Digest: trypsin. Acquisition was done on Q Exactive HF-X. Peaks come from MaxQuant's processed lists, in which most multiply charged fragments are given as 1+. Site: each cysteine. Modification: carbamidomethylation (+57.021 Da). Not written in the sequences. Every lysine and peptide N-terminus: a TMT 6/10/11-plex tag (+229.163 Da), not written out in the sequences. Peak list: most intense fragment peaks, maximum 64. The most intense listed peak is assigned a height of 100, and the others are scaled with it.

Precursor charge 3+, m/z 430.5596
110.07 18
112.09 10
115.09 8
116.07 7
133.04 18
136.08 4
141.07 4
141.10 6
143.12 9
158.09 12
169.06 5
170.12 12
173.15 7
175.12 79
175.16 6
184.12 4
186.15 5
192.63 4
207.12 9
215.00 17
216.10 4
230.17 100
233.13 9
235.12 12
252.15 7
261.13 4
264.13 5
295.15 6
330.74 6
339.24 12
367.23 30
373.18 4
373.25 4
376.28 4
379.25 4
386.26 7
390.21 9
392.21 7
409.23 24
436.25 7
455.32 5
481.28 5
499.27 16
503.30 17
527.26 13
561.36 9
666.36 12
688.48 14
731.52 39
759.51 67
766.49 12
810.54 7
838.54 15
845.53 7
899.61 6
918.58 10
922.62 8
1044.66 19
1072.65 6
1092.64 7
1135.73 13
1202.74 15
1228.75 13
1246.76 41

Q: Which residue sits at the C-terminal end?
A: Arginine, written R.

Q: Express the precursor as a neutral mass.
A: Subtract 1.00728 from the m/z and multiply the result by 3: 1288.657 Da.

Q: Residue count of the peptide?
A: 8 residues.

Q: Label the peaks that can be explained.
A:
110.07 imm. H
112.09 imm. R-NH3
133.04 imm. C(cam)
136.08 imm. Y
158.09 y1-NH3
175.12 y1
184.12 b1^2+
230.17 cleaved tag
264.13 b2^2+
339.24 a1
367.23 b1
373.18 y3-NH3
390.21 y3
499.27 a2
503.30 y4
527.26 b2
666.36 y5

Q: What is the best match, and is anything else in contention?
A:
  HCPYINTR | secure, 99%